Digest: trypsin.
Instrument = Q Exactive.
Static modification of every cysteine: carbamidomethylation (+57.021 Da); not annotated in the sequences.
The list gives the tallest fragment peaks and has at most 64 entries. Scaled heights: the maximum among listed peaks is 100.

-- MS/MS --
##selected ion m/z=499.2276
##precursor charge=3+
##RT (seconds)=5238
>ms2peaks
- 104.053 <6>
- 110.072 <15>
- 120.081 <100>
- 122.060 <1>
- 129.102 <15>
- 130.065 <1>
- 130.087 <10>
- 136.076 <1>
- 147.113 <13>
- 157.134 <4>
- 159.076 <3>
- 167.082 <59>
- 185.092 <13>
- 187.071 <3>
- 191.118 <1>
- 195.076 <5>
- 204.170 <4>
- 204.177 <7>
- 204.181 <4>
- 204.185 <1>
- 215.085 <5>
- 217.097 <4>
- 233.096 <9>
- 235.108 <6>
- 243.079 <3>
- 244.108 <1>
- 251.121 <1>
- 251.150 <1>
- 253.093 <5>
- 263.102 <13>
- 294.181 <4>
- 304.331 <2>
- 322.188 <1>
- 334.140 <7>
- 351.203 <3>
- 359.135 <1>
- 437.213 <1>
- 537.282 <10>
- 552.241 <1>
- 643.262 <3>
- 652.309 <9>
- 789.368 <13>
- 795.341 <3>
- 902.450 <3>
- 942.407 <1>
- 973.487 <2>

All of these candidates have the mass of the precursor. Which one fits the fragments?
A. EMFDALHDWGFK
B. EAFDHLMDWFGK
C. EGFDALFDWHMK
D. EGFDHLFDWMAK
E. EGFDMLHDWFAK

A, which is EMFDALHDWGFK. b and y ions that find a matching peak: 8 for A, 4 for B, 3 for C, 3 for D and 3 for E.

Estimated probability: 0.99
Peak labels: 104.053 = Imm-M; 110.072 = Imm-H; 120.081 = Imm-F; 129.102 = y1-18; 130.087 = y1-17; 147.113 = y1; 159.076 = int. DA-28; 187.071 = int. DA; 233.096 = a2; 235.108 = int. FD-28; 243.079 = b2-18; 244.108 = int. WG; 251.150 = int. LH; 253.093 = int. HD; 263.102 = int. FD; 294.181 = y2; 322.188 = int. ALH; 334.140 = int. FDA; 351.203 = y3; 359.135 = int. DWG; 437.213 = int. DALH; 537.282 = y4; 652.309 = y5; 789.368 = y6; 902.450 = y7; 973.487 = y8